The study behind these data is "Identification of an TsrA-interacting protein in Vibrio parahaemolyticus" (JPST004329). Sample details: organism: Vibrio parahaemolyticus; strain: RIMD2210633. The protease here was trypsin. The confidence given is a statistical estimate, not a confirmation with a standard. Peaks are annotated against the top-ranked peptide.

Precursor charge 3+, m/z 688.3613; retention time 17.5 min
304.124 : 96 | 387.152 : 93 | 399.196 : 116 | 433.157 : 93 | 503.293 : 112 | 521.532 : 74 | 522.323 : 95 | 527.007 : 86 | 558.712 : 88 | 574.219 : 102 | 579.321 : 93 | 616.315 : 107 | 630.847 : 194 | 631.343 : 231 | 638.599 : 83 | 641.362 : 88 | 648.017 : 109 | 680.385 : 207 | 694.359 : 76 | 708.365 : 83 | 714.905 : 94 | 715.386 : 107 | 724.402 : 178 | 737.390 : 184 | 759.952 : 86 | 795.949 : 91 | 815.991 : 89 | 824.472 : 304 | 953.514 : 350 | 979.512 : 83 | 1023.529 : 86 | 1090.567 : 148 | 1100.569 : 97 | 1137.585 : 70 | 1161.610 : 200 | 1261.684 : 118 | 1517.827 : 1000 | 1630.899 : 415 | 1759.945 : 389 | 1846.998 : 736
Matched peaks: [(503.29, "y4"), (824.47, "y7 +IAH"), (953.51, "y8 +E"), (1090.57, "y9 +H"), (1161.61, "y10 +A"), (630.85, "y11²⁺ +V"), (680.39, "y12²⁺ +V"), (1517.83, "y14 +AS"), (1630.90, "y15 +L"), (1759.95, "y16 +E"), (433.16, "b4"), (694.36, "y6-NH3"), (715.39, "y13-NH3²⁺"), (979.51, "y18-H2O²⁺"), (631.34, "y11²⁺+i")]
Match: SESELASVVAHEIAHVTQR [0.99]
Modifications: none | Chemical formula: C87H143N27O31 | Calculated monoisotopic mass: 2062.0443 Da | Explained intensity: 55% | Precursor neutral mass: 2062.062 Da | Residues whose order the peaks leave open: S1-S3, A6-S7, I13-H15, V16-R19